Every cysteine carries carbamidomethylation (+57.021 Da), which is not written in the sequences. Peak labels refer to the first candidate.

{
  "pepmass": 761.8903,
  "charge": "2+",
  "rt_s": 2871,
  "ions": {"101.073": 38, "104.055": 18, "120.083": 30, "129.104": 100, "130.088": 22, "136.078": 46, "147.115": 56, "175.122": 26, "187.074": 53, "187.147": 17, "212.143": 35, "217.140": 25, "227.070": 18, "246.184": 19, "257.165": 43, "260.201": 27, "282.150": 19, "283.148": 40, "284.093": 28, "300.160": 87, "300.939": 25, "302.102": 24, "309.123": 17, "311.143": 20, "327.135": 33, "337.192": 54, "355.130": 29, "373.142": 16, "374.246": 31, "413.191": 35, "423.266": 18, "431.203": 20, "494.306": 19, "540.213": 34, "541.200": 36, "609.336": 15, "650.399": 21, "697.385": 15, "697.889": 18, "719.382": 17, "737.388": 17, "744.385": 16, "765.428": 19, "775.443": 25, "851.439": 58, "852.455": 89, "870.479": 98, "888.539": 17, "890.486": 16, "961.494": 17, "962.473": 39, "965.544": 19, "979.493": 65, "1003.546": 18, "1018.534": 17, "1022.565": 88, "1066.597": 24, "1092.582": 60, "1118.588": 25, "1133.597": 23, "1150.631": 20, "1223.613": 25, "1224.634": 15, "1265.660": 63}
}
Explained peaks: 147.115 is y1, 260.201 is y2, 423.266 is y3, 494.306 is y4, 609.336 is y5, 737.388 is y6, 851.439 is y7, 979.493 is y8, 1092.582 is y9, 1223.613 is y10, 187.074 is b2, 300.160 is b3, 431.203 is b4, 129.104 is y1-H2O, 130.088 is y1-NH3, 719.382 is y6-H2O, 961.494 is y8-H2O, 962.473 is y8-NH3, 282.150 is b3-H2O, 413.191 is b4-H2O, 101.073 is imm. Q, 104.055 is imm. M, 136.078 is imm. Y
Possible sequences:
- EGLMLQNQDAYLK - very high, 99%
Modifications: none; Formula: C66H107N17O22S; Calculated mass: 1521.7497 Da; Intensity explained: 41%; Backbone bonds with an ion: 11 of 12; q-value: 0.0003; Protein match: DNA repair protein RadA (radA, A0A1D2KGY7); Position in protein: 348-360; Protein's organism: Brochothrix thermosphacta; Observed mass: 1521.766 Da; Order not shown by the fragments: E1-G2

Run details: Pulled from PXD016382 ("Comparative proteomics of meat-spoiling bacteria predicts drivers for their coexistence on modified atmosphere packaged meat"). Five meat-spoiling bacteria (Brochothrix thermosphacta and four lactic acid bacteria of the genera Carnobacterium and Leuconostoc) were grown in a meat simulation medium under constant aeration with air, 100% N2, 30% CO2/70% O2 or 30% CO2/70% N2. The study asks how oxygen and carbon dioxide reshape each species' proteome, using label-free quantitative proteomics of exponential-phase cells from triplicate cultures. Recorded for this sample: material: bacterial cells; medium: meat simulation medium; time: exponential growth phase. The peptides result from digestion with trypsin. Mass spectrometer Q Exactive HF-X, fragmentation HCD.